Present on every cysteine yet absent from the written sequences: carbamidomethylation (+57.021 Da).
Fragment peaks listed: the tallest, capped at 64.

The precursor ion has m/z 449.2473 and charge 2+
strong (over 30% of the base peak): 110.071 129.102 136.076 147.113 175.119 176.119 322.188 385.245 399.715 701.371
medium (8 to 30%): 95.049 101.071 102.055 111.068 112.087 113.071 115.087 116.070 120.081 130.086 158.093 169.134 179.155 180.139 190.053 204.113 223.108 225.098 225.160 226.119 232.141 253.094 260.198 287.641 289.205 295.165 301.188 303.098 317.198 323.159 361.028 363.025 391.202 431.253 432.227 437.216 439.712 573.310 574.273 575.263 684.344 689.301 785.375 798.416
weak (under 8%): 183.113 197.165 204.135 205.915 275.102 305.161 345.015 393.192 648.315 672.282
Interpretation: VPQNNIGR, 0.99
Modified residues: none; Chemical formula: C37H64N14O12; Monoisotopic mass: 896.4828 Da; Explained intensity: 23%; Cleavages seen: 5 of 7; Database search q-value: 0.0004; Species: Bombyx mori; Measured neutral mass: 896.480 Da; Residues whose order the peaks leave open: N4-I6
Labelled peaks: {"101.07": "imm(Q)", "112.09": "imm(R-NH3)", "158.09": "y1-NH3", "169.13": "a2", "175.12": "y1", "232.14": "y2", "391.20": "y7-NH3^2", "399.72": "y7^2", "573.31": "y5", "684.34": "y6-NH3", "701.37": "y6", "798.42": "y7"}

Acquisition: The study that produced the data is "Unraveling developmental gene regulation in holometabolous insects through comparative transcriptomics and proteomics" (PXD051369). Material from Bombyx mori was analysed. Recorded for this sample: material: whole animal; time: egg, freshly laid (white); stage: egg. Digested with trypsin. Acquired on Orbitrap Exploris 480 with HCD.